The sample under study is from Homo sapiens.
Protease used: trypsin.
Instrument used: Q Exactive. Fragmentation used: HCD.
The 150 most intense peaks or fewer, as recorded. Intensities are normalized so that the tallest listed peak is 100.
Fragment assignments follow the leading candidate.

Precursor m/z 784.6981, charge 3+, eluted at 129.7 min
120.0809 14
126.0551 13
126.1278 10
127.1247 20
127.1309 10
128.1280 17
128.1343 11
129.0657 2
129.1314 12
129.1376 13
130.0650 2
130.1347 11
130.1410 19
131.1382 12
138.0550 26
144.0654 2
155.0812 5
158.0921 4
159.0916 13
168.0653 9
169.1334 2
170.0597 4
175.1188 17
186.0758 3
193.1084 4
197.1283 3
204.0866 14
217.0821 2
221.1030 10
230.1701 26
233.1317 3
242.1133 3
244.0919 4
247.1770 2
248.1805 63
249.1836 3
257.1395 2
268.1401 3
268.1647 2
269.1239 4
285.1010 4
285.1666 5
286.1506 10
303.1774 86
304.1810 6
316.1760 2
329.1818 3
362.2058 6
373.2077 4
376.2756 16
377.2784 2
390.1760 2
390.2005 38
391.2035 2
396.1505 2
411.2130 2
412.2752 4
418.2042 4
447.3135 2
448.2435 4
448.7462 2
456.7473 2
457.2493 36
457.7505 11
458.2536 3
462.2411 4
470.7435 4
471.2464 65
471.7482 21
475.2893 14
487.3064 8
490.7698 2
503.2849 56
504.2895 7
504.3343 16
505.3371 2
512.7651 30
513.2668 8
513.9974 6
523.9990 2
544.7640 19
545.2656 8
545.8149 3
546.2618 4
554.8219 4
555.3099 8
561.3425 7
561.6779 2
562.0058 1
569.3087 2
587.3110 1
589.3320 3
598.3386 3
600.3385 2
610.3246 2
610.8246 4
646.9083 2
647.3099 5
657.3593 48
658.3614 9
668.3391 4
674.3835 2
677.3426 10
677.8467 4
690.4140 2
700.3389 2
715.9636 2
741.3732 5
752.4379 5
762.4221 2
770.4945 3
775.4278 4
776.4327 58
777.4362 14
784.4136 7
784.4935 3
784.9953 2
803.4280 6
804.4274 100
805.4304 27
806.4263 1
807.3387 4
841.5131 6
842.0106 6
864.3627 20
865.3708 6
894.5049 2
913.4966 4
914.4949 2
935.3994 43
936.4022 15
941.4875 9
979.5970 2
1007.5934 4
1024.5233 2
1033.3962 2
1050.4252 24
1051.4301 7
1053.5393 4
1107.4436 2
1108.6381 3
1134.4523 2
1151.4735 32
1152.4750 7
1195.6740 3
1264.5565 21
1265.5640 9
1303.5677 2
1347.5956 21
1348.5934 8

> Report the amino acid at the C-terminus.
Arginine, symbol R.

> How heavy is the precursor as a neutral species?
Using (m/z − 1.00728) × 3, the mass is 2351.072 Da.

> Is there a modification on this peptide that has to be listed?
Yes. On the peptide: a TMT 6/10/11-plex tag on the N-terminus, carbamidomethylation on C1, oxidation on M7 and carbamidomethylation on C13.

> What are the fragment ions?
120.0809,imm. F
126.1278,reporter ion
127.1247,reporter ion
127.1309,reporter ion
128.1280,reporter ion
128.1343,reporter ion
129.0657,AG internal
129.1314,reporter ion
129.1376,reporter ion
130.1347,reporter ion
130.1410,reporter ion
131.1382,reporter ion
155.0812,PG internal
158.0921,y1-NH3
175.1188,y1
217.0821,TD internal
230.1701,tag ion
244.0919,QD internal
268.1647,LPG internal
285.1010,HM[Oxidation] internal
285.1666,y2-H2O
286.1506,y2-NH3
303.1774,y2
304.1810,y2 iso1
362.2058,a1
390.2005,b1
391.2035,b1 iso1
418.2042,y3
462.2411,b6-H2O(2+)
471.2464,b6(2+)
471.7482,b6(2+) iso1
475.2893,a2
503.2849,b2
504.2895,b2 iso1
544.7640,b7(2+)
545.2656,b7(2+) iso1
546.2618,y4
600.3385,b3
647.3099,y5
657.3593,b4
658.3614,b4 iso1
700.3389,b10-H2O(2+)
776.4327,a5
777.4362,a5 iso1
804.4274,b5
805.4304,b5 iso1
806.4263,b5 iso2
807.3387,y6
864.3627,y7
865.3708,y7 iso1
913.4966,a6
914.4949,a6 iso1
935.3994,y8
936.4022,y8 iso1
941.4875,b6
1024.5233,b7-CH4SO
1033.3962,y9-NH3
1050.4252,y9
1051.4301,y9 iso1
1134.4523,y10-NH3
1151.4735,y10
1152.4750,y10 iso1
1264.5565,y11
1265.5640,y11 iso1
1347.5956,y12-CH4SO
1348.5934,y12-CH4SO iso1

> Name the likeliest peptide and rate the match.
[TMT6plex]-C[Carbamidomethyl]LPGFHM[Oxidation]LTDAGC[Carbamidomethyl]TQDQR
ID confidence: high
Could also be: none

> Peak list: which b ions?
b1, b2, b3, b4, b5, b6 and b7.

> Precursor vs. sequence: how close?
Since the calculated m/z is 784.6959, the error works out to +2.8 ppm.